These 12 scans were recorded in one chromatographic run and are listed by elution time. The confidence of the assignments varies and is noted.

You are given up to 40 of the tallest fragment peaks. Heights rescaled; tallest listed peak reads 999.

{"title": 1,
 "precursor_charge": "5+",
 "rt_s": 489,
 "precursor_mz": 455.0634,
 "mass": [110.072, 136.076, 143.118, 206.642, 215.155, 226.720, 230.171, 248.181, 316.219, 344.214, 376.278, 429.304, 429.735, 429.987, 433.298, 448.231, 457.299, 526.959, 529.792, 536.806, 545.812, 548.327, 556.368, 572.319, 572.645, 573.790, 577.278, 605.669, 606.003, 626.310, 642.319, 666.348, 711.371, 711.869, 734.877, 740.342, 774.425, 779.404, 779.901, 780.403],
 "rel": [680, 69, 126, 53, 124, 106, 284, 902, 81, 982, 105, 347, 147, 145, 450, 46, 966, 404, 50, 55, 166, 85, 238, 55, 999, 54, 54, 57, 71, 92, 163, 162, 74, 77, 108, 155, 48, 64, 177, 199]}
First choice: no reliable match

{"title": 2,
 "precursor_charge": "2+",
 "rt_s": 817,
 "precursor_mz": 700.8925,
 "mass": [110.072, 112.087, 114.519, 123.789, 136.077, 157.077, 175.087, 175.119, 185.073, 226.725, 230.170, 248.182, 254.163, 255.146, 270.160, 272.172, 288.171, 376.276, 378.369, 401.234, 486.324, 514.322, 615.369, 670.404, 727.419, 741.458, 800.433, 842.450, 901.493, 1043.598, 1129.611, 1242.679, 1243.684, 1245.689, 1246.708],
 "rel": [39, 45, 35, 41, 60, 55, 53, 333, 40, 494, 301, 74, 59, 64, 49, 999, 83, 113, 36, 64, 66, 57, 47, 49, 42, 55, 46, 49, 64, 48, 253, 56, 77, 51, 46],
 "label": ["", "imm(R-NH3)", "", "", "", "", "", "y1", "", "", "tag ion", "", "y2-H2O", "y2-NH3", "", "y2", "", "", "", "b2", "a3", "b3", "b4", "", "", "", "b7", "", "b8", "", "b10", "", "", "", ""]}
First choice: (+229.16)-GNITGGATLDPR
Match confidence: 95%
PTMs: a TMT 6/10/11-plex tag on the N-terminus | Species: Arabidopsis thaliana | Residues the ladder does not order: G1-N2, G5-A7, L9-D10

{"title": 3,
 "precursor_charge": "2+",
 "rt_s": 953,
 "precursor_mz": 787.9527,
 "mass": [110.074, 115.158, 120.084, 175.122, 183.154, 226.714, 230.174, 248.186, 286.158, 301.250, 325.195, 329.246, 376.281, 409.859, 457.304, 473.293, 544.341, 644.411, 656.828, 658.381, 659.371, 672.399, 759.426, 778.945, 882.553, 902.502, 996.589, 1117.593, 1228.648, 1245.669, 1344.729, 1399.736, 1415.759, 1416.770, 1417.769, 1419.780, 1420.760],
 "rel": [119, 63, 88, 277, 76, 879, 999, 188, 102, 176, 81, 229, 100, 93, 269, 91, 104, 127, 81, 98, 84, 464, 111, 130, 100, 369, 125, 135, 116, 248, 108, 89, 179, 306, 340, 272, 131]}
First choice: no confident match

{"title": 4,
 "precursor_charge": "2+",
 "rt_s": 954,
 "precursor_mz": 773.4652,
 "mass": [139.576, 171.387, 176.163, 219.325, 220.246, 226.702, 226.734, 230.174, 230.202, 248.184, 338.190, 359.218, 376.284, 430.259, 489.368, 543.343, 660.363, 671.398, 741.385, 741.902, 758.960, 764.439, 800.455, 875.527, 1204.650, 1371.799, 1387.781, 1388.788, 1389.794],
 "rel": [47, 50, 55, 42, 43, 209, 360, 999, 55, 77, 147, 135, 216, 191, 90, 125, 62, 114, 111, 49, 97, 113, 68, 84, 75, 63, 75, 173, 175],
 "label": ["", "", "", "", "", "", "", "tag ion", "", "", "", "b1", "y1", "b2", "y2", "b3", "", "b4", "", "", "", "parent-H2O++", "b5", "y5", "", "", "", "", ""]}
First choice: (+229.16)-EALQEQELK(+229.16)
Match confidence: 98%
PTMs: a TMT 6/10/11-plex tag on the N-terminus and a TMT 6/10/11-plex tag on K9 | Residues the ladder does not order: Q6-E7

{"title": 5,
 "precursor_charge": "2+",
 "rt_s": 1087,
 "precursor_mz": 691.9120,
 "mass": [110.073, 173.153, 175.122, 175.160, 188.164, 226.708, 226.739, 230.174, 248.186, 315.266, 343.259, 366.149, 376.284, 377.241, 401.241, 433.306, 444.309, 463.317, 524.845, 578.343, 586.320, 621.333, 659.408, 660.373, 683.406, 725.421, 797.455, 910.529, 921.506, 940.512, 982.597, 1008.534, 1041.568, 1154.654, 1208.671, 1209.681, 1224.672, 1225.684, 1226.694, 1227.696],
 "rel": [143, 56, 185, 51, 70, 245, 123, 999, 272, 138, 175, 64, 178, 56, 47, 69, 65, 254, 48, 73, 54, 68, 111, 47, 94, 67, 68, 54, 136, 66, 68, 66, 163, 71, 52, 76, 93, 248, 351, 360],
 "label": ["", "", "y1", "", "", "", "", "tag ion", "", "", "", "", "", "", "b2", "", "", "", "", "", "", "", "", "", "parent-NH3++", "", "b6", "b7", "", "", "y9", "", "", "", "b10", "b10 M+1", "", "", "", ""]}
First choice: (+229.16)-GNPELGLVQAR
Match confidence: 85%
Other possibilities: none of these, probability 15%
PTMs: a TMT 6/10/11-plex tag on the N-terminus | Residues the ladder does not order: G1-N2, P3-G6, V8-A10

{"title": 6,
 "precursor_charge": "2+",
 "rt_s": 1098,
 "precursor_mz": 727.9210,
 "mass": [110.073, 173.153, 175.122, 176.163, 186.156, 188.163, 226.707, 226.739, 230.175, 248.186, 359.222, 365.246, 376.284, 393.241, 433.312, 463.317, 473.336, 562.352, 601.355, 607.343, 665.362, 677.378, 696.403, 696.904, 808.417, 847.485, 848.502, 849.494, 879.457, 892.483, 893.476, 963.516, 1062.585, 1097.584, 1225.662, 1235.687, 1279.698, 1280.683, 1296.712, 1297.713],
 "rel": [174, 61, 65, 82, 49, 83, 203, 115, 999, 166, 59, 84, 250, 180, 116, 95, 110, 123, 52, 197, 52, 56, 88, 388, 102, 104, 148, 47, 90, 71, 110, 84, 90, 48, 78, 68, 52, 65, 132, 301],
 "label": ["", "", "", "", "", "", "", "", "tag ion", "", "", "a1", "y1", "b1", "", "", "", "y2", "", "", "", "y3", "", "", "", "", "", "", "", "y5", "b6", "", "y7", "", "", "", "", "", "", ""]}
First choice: (+229.16)-YAVQSDWK(+229.16)
Match confidence: 90%
PTMs: a TMT 6/10/11-plex tag on the N-terminus and a TMT 6/10/11-plex tag on K8 | Residues the ladder does not order: A2-V3, Q4-S5

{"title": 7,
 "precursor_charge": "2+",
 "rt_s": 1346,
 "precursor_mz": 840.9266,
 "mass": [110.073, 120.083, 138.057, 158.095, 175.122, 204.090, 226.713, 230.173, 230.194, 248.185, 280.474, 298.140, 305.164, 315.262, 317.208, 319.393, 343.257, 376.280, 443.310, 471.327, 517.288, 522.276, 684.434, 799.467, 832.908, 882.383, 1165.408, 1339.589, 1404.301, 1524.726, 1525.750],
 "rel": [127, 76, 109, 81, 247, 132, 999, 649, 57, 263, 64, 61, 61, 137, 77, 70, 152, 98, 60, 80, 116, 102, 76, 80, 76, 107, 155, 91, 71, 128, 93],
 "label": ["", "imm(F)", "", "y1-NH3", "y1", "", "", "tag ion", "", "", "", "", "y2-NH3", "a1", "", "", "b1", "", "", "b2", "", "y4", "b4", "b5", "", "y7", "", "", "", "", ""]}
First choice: (+229.16)-IQNVDC(+57.02)AEEAFR
Match confidence: 95%
PTMs: a TMT 6/10/11-plex tag on the N-terminus and carbamidomethylation on C6 | Residues the ladder does not order: N3-V4, C6-E8, E9-F11

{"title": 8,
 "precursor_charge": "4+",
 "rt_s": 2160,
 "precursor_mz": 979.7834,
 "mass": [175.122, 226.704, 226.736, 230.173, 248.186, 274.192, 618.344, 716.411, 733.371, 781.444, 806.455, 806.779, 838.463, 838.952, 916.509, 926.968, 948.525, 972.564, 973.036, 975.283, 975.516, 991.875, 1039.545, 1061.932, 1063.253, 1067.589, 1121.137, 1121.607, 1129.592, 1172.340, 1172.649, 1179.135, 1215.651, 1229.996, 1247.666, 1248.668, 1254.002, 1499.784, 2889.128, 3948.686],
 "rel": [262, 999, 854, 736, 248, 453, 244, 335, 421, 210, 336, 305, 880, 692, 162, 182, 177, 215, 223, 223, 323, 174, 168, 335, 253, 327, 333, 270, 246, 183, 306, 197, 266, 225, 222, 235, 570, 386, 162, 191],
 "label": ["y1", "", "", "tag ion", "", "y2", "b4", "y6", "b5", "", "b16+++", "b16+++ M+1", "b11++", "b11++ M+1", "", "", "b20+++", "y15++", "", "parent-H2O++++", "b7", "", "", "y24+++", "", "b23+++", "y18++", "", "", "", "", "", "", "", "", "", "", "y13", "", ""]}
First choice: (+229.16)-SSVDDIEIK(+229.16)DDAPESK(+229.16)PSLEELDALEEVR
Match confidence: 90%
PTMs: a TMT 6/10/11-plex tag on the N-terminus, a TMT 6/10/11-plex tag on K9 and a TMT 6/10/11-plex tag on K16 | Residues the ladder does not order: S1-D4, I6-E7, I8-D11, A12-E14, S15-K16, P17-E20, E21-D23, A24-E27

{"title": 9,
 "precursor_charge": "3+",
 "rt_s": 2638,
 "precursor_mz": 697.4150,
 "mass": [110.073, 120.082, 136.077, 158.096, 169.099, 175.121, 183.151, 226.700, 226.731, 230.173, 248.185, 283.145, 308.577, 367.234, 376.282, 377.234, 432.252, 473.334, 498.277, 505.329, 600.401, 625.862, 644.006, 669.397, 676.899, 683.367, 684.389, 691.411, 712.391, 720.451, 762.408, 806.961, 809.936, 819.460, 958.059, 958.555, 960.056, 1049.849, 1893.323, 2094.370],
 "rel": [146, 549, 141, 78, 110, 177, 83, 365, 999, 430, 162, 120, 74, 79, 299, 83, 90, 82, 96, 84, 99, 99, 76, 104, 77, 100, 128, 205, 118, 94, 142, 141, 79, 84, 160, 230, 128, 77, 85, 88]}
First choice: no reliable match

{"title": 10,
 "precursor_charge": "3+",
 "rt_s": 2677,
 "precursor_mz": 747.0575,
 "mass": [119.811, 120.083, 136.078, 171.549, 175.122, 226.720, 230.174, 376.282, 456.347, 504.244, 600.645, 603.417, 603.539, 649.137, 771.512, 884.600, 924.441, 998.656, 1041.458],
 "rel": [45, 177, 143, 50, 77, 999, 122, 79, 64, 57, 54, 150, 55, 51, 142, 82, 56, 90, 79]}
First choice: unknown

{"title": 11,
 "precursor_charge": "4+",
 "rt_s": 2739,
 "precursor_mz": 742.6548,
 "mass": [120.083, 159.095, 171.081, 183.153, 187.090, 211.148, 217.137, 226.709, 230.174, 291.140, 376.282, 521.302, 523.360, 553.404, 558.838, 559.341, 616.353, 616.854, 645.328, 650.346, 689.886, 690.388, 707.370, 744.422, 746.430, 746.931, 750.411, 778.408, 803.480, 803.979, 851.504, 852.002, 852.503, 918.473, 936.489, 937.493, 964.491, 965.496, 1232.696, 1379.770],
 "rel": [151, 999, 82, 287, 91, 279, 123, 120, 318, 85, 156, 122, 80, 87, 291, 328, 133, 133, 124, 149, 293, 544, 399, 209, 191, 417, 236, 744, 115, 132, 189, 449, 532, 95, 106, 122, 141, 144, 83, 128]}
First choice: none found

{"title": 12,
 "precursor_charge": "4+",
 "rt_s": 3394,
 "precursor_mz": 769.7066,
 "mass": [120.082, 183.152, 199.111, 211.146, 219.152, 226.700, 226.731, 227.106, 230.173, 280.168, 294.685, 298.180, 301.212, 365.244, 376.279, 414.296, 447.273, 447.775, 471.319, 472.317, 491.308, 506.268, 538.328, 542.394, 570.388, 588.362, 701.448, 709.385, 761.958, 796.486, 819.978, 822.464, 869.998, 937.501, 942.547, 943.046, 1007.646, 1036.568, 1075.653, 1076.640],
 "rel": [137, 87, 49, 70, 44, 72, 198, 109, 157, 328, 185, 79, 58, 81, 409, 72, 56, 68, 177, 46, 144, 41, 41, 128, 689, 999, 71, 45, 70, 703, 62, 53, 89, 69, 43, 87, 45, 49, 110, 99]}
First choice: none found

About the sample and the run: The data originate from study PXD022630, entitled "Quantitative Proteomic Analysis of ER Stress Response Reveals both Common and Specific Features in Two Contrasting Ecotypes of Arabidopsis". organism=Arabidopsis thaliana. Whole 9-day-old seedlings treated 12 h with 5 µg/mL tunicamycin or untreated; urea lysis, TCA precipitation, trypsin digestion, TMT labelling, high-pH reverse-phase fractionation, nanoLC-MS/MS on Q Exactive Plus. Sample conditions: material: whole seedlings. The digestion used trypsin. For these spectra the fragmentation method was HCD.